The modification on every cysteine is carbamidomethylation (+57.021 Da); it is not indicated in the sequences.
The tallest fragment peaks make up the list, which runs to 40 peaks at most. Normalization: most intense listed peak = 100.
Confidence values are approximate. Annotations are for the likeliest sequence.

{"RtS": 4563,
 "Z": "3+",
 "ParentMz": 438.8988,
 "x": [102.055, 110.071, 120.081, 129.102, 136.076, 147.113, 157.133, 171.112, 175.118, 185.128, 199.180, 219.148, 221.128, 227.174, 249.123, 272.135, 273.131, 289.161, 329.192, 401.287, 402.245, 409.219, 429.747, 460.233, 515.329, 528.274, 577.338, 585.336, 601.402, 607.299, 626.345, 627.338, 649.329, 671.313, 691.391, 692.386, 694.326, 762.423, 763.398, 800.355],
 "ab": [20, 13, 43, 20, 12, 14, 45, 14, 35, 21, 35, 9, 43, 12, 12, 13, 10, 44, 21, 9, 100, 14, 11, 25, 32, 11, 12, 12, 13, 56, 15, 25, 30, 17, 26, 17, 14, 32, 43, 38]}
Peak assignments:
y(1): 175.12
y(2): 289.16
y(3): 402.25
y(4): 515.33
b(4): 409.22
b(6): 671.31
b(7): 800.36
y(2)-NH3: 272.14
y(5)-NH3: 627.34
immonium E: 102.06
immonium H: 110.07
immonium F: 120.08
Best hit: LSHAFDELLNR, probability 99%
Modified residues: none
Molecular formula: C58H91N17O18
Theoretical neutral mass: 1313.6728 Da
Mass error: +1.3 ppm
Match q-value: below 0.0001
Order not fixed by the main ion series: L1-A4, F5-D6

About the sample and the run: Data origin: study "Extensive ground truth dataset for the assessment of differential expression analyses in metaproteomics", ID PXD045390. Peptides were generated by digestion with trypsin. Mass spectrometer: Orbitrap Exploris 480. Fragmentation method: HCD.